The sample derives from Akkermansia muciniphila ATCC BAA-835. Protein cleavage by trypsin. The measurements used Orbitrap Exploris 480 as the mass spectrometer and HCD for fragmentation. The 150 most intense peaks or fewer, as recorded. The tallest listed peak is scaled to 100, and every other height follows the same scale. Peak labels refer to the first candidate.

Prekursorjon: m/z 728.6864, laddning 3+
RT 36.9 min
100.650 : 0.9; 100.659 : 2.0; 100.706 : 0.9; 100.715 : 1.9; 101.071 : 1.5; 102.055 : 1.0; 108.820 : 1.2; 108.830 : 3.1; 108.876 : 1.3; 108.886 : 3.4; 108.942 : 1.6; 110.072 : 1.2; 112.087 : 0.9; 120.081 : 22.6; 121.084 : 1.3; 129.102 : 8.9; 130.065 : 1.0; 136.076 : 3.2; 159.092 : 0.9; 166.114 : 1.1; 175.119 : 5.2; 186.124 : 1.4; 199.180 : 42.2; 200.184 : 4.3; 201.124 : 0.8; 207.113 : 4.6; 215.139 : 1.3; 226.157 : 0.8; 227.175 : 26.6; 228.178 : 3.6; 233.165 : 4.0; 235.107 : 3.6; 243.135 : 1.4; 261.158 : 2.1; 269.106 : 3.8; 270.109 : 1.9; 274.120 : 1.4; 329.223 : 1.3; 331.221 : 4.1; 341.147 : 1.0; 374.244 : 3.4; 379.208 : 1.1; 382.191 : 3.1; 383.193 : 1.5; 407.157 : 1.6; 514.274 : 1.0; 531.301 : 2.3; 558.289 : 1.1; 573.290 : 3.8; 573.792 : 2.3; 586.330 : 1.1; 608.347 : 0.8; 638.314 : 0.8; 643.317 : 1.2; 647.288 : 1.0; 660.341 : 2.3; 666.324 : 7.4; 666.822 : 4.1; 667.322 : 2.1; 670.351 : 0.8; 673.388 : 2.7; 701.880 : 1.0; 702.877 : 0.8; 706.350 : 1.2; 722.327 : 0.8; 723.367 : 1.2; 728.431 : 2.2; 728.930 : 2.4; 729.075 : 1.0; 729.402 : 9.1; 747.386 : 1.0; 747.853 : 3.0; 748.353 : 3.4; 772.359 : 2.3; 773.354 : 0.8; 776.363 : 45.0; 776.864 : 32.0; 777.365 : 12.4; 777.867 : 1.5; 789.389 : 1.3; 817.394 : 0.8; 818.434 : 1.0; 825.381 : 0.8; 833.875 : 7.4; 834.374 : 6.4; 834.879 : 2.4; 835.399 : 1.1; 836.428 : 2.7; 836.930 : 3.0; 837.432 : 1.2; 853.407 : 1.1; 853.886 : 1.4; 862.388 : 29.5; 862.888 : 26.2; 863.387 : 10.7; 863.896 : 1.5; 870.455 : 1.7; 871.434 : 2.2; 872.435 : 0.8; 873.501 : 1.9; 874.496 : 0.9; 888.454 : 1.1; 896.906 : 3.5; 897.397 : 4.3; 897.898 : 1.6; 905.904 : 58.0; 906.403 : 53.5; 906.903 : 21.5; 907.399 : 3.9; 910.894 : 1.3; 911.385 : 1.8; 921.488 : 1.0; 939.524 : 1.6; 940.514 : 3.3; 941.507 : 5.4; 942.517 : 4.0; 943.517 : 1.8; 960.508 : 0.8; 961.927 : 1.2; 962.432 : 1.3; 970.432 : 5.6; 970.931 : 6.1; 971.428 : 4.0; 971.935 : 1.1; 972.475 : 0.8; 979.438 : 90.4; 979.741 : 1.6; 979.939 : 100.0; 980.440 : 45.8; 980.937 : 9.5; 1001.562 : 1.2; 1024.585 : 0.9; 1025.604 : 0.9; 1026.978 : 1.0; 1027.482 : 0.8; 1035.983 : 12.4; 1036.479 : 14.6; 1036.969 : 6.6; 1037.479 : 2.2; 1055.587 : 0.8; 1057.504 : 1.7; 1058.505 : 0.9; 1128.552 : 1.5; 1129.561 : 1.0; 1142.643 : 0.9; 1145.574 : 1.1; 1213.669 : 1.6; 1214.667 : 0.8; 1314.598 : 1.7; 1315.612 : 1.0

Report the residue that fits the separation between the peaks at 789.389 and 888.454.
They sit 99.065 apart, and that matches valine (V) (residue mass 99.068).

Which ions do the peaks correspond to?
175.119  y1+
331.221  y2+
166.114  y2++
531.301  y4+
660.341  y5+
789.389  y6+
888.454  y7+
1145.574  y9+
573.290  y9++
666.324  y11++
747.853  y12++
776.363  y13++
833.875  y14++
862.388  y15++
905.904  y16++
979.438  y17++
1035.983  y18++
227.175  b2+
374.244  b3+
853.407  b8+
514.274  y4-NH3+
643.317  y5-NH3+
772.359  y6-NH3+
871.434  y7-NH3+
1057.504  y8-NH3+
1128.552  y9-NH3+
1314.598  y11-NH3+
896.906  y16-H2O++
897.397  y16-NH3++
970.432  y17-H2O++
1026.978  y18-H2O++
835.399  b8-H2O+
199.180  a2+
207.113  internal FS-CO
233.165  internal LF-CO
235.107  internal FS
261.158  internal LF
407.157  internal FSGD
102.055  imm E
112.087  imm R-NH3
120.081  imm F
136.076  imm Y
159.092  imm W
121.084  imm F 13C
200.184  a2+ 13C
228.178  b2+ 13C
573.792  y9++ 13C
666.822  y11++ 13C
667.322  y11++ 13C2
748.353  y12++ 13C
776.864  y13++ 13C
777.365  y13++ 13C2
777.867  y13++ 13C3
834.374  y14++ 13C
834.879  y14++ 13C2
862.888  y15++ 13C
863.387  y15++ 13C2
863.896  y15++ 13C3
872.435  y7-NH3+ 13C
897.898  y16-NH3++ 13C
906.403  y16++ 13C
906.903  y16++ 13C2
907.399  y16++ 13C3
970.931  y17-H2O++ 13C
971.428  y17-H2O++ 13C2
971.935  y17-H2O++ 13C3
979.939  y17++ 13C
980.440  y17++ 13C2
980.937  y17++ 13C3
1027.482  y18-H2O++ 13C
1036.479  y18++ 13C
1058.505  y8-NH3+ 13C
1129.561  y9-NH3+ 13C
1315.612  y11-NH3+ 13C

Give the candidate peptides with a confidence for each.
ILFSGDGYGEAWVEEAERR
Estimated confidence: secure

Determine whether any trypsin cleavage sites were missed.
The missed-cleavage count is 1, with no cut after R18.